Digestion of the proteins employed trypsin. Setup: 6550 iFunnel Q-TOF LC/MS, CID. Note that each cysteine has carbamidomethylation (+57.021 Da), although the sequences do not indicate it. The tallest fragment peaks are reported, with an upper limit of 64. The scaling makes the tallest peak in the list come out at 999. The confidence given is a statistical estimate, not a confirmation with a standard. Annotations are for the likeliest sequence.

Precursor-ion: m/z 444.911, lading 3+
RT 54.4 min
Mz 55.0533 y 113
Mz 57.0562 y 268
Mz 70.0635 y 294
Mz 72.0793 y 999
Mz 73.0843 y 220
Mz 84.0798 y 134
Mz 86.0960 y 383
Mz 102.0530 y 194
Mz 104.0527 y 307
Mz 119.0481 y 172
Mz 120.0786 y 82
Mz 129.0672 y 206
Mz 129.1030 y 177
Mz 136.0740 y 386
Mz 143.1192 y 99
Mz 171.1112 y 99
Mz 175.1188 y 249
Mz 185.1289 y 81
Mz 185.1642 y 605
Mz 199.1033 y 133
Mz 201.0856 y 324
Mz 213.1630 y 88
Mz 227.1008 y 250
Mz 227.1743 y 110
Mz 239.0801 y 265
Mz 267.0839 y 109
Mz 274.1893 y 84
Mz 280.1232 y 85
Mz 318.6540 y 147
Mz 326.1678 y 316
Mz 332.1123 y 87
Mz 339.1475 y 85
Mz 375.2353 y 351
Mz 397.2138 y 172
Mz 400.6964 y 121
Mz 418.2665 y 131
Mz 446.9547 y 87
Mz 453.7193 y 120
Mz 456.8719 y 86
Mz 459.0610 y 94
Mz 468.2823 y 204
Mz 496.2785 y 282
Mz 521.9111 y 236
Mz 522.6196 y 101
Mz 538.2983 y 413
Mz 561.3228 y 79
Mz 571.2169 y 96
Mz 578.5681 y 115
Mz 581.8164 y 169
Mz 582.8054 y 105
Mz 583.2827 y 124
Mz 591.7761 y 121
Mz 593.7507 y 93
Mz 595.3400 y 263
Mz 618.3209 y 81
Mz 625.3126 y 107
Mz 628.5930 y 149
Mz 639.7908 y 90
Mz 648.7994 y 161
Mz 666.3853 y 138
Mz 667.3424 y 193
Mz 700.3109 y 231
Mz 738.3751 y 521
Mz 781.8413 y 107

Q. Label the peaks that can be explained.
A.
mz,ion
175.1188,y1
274.1893,y2
375.2353,y3
538.2983,y4
667.3424,y5
738.3751,y6
581.8164,y10²⁺
171.1112,b2
397.2138,b4
496.2785,b5
595.3400,b6
666.3853,b7
143.1192,a2
468.2823,a5
70.0635,P immonium
72.0793,V immonium
136.0740,Y immonium

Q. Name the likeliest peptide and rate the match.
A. VAPEVVAEYTVR (99%)

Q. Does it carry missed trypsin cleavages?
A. No missed sites.

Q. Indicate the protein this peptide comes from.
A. Fructose-bisphosphate aldolase (L484_013808, W9QQH1, Morus notabilis), residues 238 to 249.

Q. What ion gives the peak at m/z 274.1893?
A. That peak, m/z 274.1893, is y2: the last 2 residues (VR), charge 1+.

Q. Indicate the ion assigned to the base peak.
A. The peak at m/z 72.0793 is V immonium: the immonium ion of valine.